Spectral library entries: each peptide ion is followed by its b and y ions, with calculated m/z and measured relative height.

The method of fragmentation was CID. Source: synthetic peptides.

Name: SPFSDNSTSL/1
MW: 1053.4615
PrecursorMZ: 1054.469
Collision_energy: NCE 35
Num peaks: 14
320.182 34 y3
332.160 245 b3
407.214 35 y4
419.193 162 b4
521.257 151 y5
534.219 714 b5
636.284 76 y6
648.262 928 b6
723.316 438 y7
735.294 727 b7
836.342 608 b8
870.384 999 y8
923.374 736 b9
967.437 201 y9

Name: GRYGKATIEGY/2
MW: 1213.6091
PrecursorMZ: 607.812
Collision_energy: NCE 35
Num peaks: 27
182.081 175 y1
214.130 88 b2
239.103 130 y2
281.658 12 b5^2
317.177 51 b6^2
367.701 166 b7^2
368.145 166 y3
377.193 55 b3
391.208 5 y7^2
424.243 149 b8^2
434.215 132 b4
481.229 96 y4
488.764 571 b9^2
501.251 8 y9^2
517.275 472 b10^2
562.310 520 b5
579.301 65 y10^2
582.277 72 y5
633.347 399 b6
653.314 38 y6
734.394 297 b7
781.409 30 y7
838.430 36 y8
847.478 999 b8
976.521 172 b9
1001.494 131 y9
1033.542 38 b10

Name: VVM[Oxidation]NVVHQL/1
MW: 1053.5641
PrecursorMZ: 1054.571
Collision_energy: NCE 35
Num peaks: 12
346.180 7 b3
397.219 277 y3
460.222 38 b4
496.288 133 y4
559.291 142 b5
595.356 30 y5
658.359 139 b6
709.399 41 y6
795.418 534 b7
856.435 97 y7
923.477 999 b8
955.503 12 y8

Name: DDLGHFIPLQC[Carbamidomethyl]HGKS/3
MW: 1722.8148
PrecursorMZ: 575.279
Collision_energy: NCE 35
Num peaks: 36
231.061 185 b2
234.145 61 y2
291.166 85 y3
294.632 41 y5^2
343.151 323 b6^2
344.145 259 b3
358.661 107 y6^2
399.693 248 b7^2
401.167 97 b4
415.203 91 y7^2
428.225 236 y4
448.219 556 b8^2
463.729 999 y8^2
520.271 288 y9^2
538.226 637 b5
568.790 294 b10^2
588.256 419 y5
593.805 251 y10^2
648.806 60 b11^2
662.335 579 y11^2
685.294 306 b6
690.846 606 y12^2
716.314 467 y6
717.335 237 b12^2
745.846 137 b13^2
747.388 425 y13^2
798.378 909 b7
809.893 235 b14^2
829.398 162 y7
895.431 62 b8
926.451 410 y8
1008.515 122 b9
1039.535 48 y9
1136.573 29 b10
1186.604 34 y10
1296.604 6 b11

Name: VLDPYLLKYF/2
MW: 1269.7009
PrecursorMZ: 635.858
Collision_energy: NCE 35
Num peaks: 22
213.160 164 b2
328.187 359 b3
329.150 432 y2
342.210 8 y5^2
423.742 26 y6^2
425.239 21 b4
457.245 824 y3
472.268 201 y7^2
529.781 600 y8^2
553.318 437 b9^2
570.329 300 y4
586.324 107 y9^2
588.303 71 b5
683.413 107 y5
701.387 249 b6
814.471 804 b7
846.476 40 y6
942.566 295 b8
943.529 999 y7
1058.556 546 y8
1105.629 174 b9
1171.640 23 y9

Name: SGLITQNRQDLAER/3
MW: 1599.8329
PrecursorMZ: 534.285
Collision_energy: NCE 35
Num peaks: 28
175.119 11 y1
244.645 6 y4^2
258.145 235 b3
302.158 3 y5^2
304.162 7 y2
371.229 125 b4
375.199 46 y3
435.743 35 b8^2
444.238 42 y7^2
472.277 35 b5
488.283 51 y4
499.773 27 b9^2
501.260 132 y8^2
557.286 53 b10^2
565.289 167 y9^2
600.335 34 b6
603.310 42 y5
613.828 37 b11^2
615.813 733 y10^2
649.347 4 b12^2
672.355 999 y11^2
714.378 19 b7
728.897 117 y12^2
731.368 35 y6
757.408 38 y13^2
870.479 6 b8
887.469 1 y7
998.538 1 b9

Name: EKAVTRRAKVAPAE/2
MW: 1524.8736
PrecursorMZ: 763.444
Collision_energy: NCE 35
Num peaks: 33
219.098 2 y2
258.145 5 b2
316.150 84 y3
329.182 9 b3
387.187 41 y4
421.248 3 y8^2
421.254 3 b7^2
428.250 2 b4
456.772 6 b8^2
486.256 3 y5
499.299 7 y9^2
520.820 50 b9^2
549.823 20 y10^2
570.354 48 b10^2
599.357 16 y11^2
605.873 181 b11^2
614.351 28 y6
634.875 74 y12^2
654.399 14 b12^2
685.388 52 y7
685.399 52 b6
689.917 284 b13^2
698.923 999 y13^2
841.489 73 y8
841.500 73 b7
912.537 13 b8
997.590 9 y9
1040.632 2 b9
1098.638 6 y10
1139.701 7 b10
1197.706 1 y11
1210.738 3 b11
1268.743 2 y12

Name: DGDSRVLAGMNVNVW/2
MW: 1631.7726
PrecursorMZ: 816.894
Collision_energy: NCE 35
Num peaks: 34
288.083 1 b3
304.166 27 y2
372.188 3 b7^2
375.115 2 b4
418.208 5 y3
436.217 5 b9^2
501.737 5 b10^2
517.277 4 y4
531.216 6 b5
558.759 125 b11^2
608.293 199 b12^2
629.840 16 y11^2
630.284 11 b6
631.320 8 y5
665.314 999 b13^2
673.356 6 y12^2
714.849 933 b14^2
743.368 20 b7
759.380 9 y14^2
762.360 6 y6
819.382 1 y7
871.427 7 b9
890.419 9 y8
1002.467 22 b10
1003.503 12 y9
1102.571 4 y10
1116.510 47 b11
1215.579 116 b12
1258.672 3 y11
1329.622 139 b13
1345.704 1 y12
1428.690 134 b14
1460.731 1 y13
1517.753 1 y14

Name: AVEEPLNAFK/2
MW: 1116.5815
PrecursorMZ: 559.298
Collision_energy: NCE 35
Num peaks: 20
171.113 124 b2
294.181 65 y2
300.155 105 b3
345.203 287 y6^2
365.218 100 y3
409.724 1 y7^2
429.198 295 b4
474.245 602 y8^2
479.261 81 y4
523.779 51 y9^2
526.251 8 b5
592.345 20 y5
639.335 31 b6
689.398 891 y6
753.378 41 b7
818.441 444 y7
824.415 55 b8
947.483 999 y8
971.483 61 b9
1046.552 1 y9

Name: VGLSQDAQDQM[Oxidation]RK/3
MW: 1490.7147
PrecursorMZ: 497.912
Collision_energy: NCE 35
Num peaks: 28
147.113 1 y1
157.097 19 b2
270.181 31 b3
289.658 15 y4^2
303.214 1 y2
347.171 4 y5^2
357.213 13 b4
411.200 4 y6^2
446.719 98 y7^2
450.249 4 y3
485.272 5 b5
504.232 11 y8^2
568.262 147 y9^2
578.308 12 y4
600.299 18 b6
611.778 746 y10^2
668.320 544 y11^2
671.336 1 b7
673.312 3 b12^2
693.335 3 y5
696.830 999 y12^2
799.394 1 b8
821.393 1 y6
892.431 3 y7
914.421 6 b9
1007.457 1 y8
1042.480 1 b10
1189.515 1 b11

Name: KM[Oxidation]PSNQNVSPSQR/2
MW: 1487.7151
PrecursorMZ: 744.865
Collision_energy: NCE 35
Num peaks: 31
276.138 104 b2
303.178 21 y2
337.185 7 y6^2
373.190 29 b3
390.210 10 y3
394.206 15 y7^2
458.221 14 b8^2
458.236 14 y8^2
460.222 16 b4
487.262 480 y4
501.737 51 b9^2
515.257 39 y9^2
550.264 6 b10^2
574.265 446 b5
574.294 446 y5
607.300 408 y11^2
657.809 38 b12^2
673.363 157 y6
680.817 729 y12^2
702.324 76 b6
787.406 63 y7
915.435 179 b8
915.464 179 y8
1002.467 132 b9
1029.507 120 y9
1099.520 13 b10
1116.539 29 y10
1186.552 6 b11
1213.592 999 y11
1314.611 7 b12
1360.627 98 y12

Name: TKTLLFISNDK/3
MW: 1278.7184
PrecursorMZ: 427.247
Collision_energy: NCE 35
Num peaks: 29
147.113 12 y1
166.102 8 b3^2
222.644 6 b4^2
230.150 40 b2
232.111 22 y4^2
262.140 40 y2
279.186 180 b5^2
288.653 438 y5^2
331.198 3 b3
352.721 356 b6^2
362.187 855 y6^2
376.183 79 y3
409.263 992 b7^2
418.729 208 y7^2
444.282 54 b4
452.779 62 b8^2
463.215 999 y4
475.271 32 y8^2
509.800 231 b9^2
525.795 90 y9^2
557.366 462 b5
567.314 42 b10^2
576.299 662 y5
589.843 39 y10^2
704.434 392 b6
723.367 208 y6
817.518 14 b7
836.451 5 y7
904.550 2 b8

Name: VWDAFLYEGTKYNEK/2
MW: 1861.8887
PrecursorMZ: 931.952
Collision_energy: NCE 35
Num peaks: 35
276.155 7 y2
286.155 41 b2
390.198 73 y3
401.182 131 b3
472.219 85 b4
484.738 6 y8^2
553.262 225 y4
566.269 27 y9^2
619.287 121 b5
622.812 68 y10^2
681.357 150 y5
696.346 102 y11^2
731.864 727 y12^2
732.372 727 b6
737.356 43 b12^2
782.404 151 y6
789.378 390 y13^2
794.378 5 b13^2
839.426 612 y7
858.899 63 b14^2
882.417 182 y14^2
895.435 164 b7
968.468 418 y8
1024.477 125 b8
1081.499 24 b9
1131.532 999 y9
1182.547 54 b10
1244.616 659 y10
1310.642 43 b11
1391.684 286 y11
1462.721 95 y12
1473.705 114 b12
1577.748 129 y13
1587.748 105 b13
1716.790 89 b14

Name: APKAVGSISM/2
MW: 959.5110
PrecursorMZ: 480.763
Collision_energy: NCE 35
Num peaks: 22
150.058 175 y1
169.097 23 b2
237.090 757 y2
297.192 63 b3
306.179 7 b7^2
350.174 96 y3
362.721 44 b8^2
368.229 83 b4
396.718 24 y8^2
406.237 461 b9^2
437.206 37 y4
445.244 360 y9^2
467.298 437 b5
494.228 136 y5
524.319 67 b6
593.296 100 y6
611.351 158 b7
664.333 78 y7
724.435 999 b8
792.428 116 y8
811.467 451 b9
889.481 10 y9